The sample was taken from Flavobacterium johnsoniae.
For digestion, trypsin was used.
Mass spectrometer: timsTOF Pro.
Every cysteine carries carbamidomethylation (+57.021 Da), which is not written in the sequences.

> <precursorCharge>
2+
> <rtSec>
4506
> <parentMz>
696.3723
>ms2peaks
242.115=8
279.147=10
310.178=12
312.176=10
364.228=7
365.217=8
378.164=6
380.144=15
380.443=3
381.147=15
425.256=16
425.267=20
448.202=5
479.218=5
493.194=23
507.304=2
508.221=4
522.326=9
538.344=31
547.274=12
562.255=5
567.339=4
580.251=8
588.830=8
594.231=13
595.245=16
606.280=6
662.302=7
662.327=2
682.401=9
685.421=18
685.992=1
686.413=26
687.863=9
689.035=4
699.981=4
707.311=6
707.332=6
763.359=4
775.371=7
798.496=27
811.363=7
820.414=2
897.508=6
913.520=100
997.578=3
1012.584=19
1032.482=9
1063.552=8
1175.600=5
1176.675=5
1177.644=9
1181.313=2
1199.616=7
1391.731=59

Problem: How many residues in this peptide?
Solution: Peptide length = 11 residues.

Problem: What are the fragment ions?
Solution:
ion	m/z
y2+	312.176
y3+	425.267
y4+	538.344
y5+	685.421
y6+	798.496
y7+	913.520
y8+	1012.584
b3+	380.144
b4+	479.218
b5+	594.231
b6+	707.332
b10-H2O+	1199.616
p-NH3++	687.863
p+	1391.731
int DYV	378.164
int DYVD	493.194

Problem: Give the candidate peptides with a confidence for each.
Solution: TDYVDLFLLHR
Estimated confidence: firm

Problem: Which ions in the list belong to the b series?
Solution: b3, b4, b5 and b6.

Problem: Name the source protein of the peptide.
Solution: Predicted oxidoreductase (SAMN05444388_109100, A0A1M5S2R3), residues 114 to 124.